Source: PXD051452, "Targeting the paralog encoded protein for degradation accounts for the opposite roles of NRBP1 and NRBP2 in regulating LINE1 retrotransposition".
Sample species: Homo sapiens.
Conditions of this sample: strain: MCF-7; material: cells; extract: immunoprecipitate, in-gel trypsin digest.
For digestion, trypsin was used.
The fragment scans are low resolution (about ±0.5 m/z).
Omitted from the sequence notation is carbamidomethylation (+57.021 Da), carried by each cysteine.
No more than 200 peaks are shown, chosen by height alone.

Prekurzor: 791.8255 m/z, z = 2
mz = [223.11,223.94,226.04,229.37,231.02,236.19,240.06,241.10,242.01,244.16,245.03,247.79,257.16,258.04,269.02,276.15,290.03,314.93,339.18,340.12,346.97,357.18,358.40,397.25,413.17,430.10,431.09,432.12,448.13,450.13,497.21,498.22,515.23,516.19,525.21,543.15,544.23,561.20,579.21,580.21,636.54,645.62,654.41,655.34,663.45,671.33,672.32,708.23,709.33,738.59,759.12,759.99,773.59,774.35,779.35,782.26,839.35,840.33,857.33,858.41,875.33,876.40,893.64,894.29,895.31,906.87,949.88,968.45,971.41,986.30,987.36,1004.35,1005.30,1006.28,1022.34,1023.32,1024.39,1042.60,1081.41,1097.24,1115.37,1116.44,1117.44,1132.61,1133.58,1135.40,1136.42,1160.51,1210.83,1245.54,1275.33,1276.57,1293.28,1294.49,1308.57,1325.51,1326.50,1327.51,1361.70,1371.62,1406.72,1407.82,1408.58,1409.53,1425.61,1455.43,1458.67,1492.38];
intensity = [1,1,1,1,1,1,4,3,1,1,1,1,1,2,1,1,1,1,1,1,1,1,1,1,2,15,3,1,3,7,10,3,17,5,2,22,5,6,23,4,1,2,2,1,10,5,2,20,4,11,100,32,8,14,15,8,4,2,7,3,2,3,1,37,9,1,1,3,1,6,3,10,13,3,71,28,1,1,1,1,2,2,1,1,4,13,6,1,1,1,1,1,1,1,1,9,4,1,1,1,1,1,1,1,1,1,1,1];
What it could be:
1. EQW(kyn)IQDAEECDR (very likely)
Modifications: oxidation to kynurenine on W3
Chemical formula: C63H95N19O27S
Calculated mass: 1581.6366 Da
Precursor error: -0.1 ppm
Bonds covered: 8 of 11
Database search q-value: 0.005
Species: Homo sapiens
Peak annotations:
* 240.06 = b2-H2O
* 430.10 = b3-H2O
* 448.13 = b3
* 450.13 = y3
* 543.15 = b4-H2O
* 579.21 = y4
* 580.21 = y4 iso1
* 654.41 = y10-H2O^2+
* 663.45 = y10^2+
* 671.33 = b5-H2O
* 708.23 = y5
* 709.33 = y5 iso1
* 779.35 = y6
* 857.33 = b7-H2O
* 875.33 = b7
* 876.40 = y7-H2O
* 894.29 = y7
* 895.31 = y7 iso1
* 986.30 = b8-H2O
* 1004.35 = b8
* 1005.30 = y8-NH3
* 1006.28 = y8-NH3 iso1
* 1022.34 = y8
* 1023.32 = y8 iso1
* 1115.37 = b9-H2O
* 1116.44 = b9-NH3
* 1133.58 = b9
* 1135.40 = y9
* 1136.42 = y9 iso1
* 1325.51 = y10
* 1326.50 = y10 iso1